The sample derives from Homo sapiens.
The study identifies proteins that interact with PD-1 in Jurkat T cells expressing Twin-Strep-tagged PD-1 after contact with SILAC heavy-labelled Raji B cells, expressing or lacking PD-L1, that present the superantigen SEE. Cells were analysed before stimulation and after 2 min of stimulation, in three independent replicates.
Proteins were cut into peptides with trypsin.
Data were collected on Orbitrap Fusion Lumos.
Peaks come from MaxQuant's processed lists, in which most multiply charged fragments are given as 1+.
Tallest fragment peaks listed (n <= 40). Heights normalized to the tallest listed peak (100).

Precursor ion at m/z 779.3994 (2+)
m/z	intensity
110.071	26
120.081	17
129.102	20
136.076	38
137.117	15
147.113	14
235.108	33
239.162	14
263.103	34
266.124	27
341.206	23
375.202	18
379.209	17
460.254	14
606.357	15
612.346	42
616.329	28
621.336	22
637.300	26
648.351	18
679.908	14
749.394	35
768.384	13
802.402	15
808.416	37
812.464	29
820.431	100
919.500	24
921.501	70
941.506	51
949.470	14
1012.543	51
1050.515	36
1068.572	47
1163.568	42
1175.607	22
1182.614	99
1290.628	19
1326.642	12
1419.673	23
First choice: DFINFISDK[+8.0142]EWK[+8.0142]
Match probability: 0.99
Chemical formula: C61[13C]12H104N12[15N]4O21
Cleavages seen: 7 of 11
Source protein: Thioredoxin-related transmembrane protein 1 (TMX1, Q9H3N1)
Organism: Homo sapiens
Measured neutral mass: 1556.784 Da
Residues the ladder does not order: D1-F2, S7-D8, K9-E10, W11-K12
Fragment matches:
  1182.614 y9
  921.501 y7
  1068.572 y8
  808.416 y6
  263.103 b2
  235.108 a2
  637.300 b5
  341.206 y2
  648.351 y10++
  375.202 FIN internal
  120.081 F immonium
  137.117 y1-H2O
  606.357 y4